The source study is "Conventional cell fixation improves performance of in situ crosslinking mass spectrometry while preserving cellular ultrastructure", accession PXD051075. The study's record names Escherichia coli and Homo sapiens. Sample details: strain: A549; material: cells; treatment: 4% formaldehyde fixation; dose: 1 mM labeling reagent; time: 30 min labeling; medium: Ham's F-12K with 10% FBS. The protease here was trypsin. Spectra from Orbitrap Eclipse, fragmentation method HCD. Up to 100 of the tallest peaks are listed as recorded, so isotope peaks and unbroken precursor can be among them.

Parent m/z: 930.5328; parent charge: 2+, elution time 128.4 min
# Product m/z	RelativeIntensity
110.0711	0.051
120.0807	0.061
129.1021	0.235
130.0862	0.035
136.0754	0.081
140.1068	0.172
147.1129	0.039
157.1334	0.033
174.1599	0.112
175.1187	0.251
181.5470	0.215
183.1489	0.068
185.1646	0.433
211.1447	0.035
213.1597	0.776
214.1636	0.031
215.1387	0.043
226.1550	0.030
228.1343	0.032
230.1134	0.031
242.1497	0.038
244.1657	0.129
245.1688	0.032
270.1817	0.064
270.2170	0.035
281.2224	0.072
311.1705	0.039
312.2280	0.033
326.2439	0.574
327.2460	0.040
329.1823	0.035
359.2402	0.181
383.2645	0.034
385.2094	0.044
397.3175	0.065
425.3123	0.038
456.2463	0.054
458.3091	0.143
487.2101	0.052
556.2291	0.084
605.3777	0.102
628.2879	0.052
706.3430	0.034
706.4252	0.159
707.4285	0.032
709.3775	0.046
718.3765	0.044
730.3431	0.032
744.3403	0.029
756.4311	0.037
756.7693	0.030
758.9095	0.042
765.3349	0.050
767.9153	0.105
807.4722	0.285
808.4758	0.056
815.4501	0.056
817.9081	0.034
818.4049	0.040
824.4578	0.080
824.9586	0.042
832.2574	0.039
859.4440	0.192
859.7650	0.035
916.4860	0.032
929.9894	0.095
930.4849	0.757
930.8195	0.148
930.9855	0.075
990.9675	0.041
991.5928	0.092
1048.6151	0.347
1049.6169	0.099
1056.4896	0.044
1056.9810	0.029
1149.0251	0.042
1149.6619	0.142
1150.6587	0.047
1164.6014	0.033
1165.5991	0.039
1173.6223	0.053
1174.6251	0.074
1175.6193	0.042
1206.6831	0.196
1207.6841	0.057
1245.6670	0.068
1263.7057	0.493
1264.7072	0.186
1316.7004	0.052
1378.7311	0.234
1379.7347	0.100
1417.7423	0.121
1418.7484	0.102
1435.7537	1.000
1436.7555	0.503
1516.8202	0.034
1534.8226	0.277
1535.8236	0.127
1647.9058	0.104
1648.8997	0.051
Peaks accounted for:
m/z 120.08: imm. F
m/z 175.12: y1
m/z 185.16: a2
m/z 213.16: b2
m/z 214.16: b2 isotope
m/z 242.15: internal-GK[Propionyl]
m/z 270.18: internal-LVG
m/z 312.23: internal-VLV
m/z 326.24: b3
m/z 327.25: b3 isotope
m/z 359.24: y2
m/z 385.21: internal-LVGD
m/z 397.32: a4
m/z 425.31: b4
m/z 458.31: y3
m/z 605.38: y4
m/z 706.43: y5
m/z 707.43: y5 isotope
m/z 709.38: y13-18^2+
m/z 718.38: y13^2+
m/z 758.91: y14-18^2+
m/z 767.92: y14^2+
m/z 807.47: y6
m/z 808.48: y6 isotope
m/z 815.45: y15-18^2+
m/z 824.46: y15^2+
m/z 824.96: y15^2+ isotope
m/z 991.59: y7
m/z 1048.62: y8
m/z 1049.62: y8 isotope
m/z 1149.66: y9
m/z 1150.66: y9 isotope
m/z 1206.68: y10
m/z 1207.68: y10 isotope
m/z 1263.71: y11
m/z 1264.71: y11 isotope
m/z 1378.73: y12
m/z 1379.73: y12 isotope
m/z 1417.74: y13-18
m/z 1418.75: y13-18 isotope
m/z 1435.75: y13
m/z 1436.76: y13 isotope
m/z 1516.82: y14-18
m/z 1534.82: y14
m/z 1535.82: y14 isotope
m/z 1647.91: y15
m/z 1648.90: y15 isotope
Rank 1: LVLVGDGGTGK[Propionyl]TTFVK[Propionyl]R, 90%
Monoisotopic mass: 1859.0516 Da; Matched intensity: 67%; Backbone bonds with an ion: 15 of 16; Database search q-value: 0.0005; Protein: GTP-binding nuclear protein Ran (RAN, P62826); Species: Homo sapiens; Order not shown by the fragments: L1-V2